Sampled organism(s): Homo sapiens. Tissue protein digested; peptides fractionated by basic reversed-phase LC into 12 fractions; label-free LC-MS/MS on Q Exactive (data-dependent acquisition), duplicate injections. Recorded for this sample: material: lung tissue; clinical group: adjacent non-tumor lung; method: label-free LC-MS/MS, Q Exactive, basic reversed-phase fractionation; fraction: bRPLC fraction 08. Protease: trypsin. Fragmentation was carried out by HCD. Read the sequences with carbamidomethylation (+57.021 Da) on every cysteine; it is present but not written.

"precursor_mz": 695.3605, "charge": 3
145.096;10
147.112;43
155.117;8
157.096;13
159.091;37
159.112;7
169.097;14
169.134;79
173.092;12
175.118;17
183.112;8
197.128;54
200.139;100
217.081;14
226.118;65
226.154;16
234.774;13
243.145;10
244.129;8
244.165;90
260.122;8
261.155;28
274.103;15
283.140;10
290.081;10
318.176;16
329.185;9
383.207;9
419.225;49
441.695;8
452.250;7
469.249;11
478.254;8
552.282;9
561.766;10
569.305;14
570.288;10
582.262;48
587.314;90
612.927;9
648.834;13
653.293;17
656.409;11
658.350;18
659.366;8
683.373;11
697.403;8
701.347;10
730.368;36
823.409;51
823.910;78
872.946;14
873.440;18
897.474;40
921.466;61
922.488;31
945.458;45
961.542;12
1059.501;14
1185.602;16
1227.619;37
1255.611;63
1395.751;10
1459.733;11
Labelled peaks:
  147.112 y(1)
  159.091 immonium W
  226.118 b(2)-NH3
  243.145 b(2)
  244.129 y(2)-NH3
  261.155 y(2)
  318.176 y(3)
  383.207 int(PVW)
  419.225 y(4)
  569.305 y(6)-H2O
  570.288 y(6)-NH3
  587.314 y(6)
  648.834 y(14)²⁺
  658.350 y(7)
  730.368 y(15)²⁺
  823.409 y(16)²⁺
  823.910 y(16)²⁺+i
  872.946 y(17)²⁺
  897.474 y(10)
  921.466 y(18)²⁺
  1459.733 y(15)
Interpretation: (carb)-AKPVWYAGRDPAAAPATGNK, 0.99
Molecular formula: C93H142N28O27 | Calculated monoisotopic mass: 2083.0599 Da | Precursor error: -0.1 ppm | Source protein: 2-oxoglutarate dehydrogenase complex component E1 (OGDH, Q02218) | Residues: 980-999 | Species: Homo sapiens | Measured neutral mass: 2083.060 Da | Order taken from the database: A1-K2, A7-D10, P11-A13, P15-A16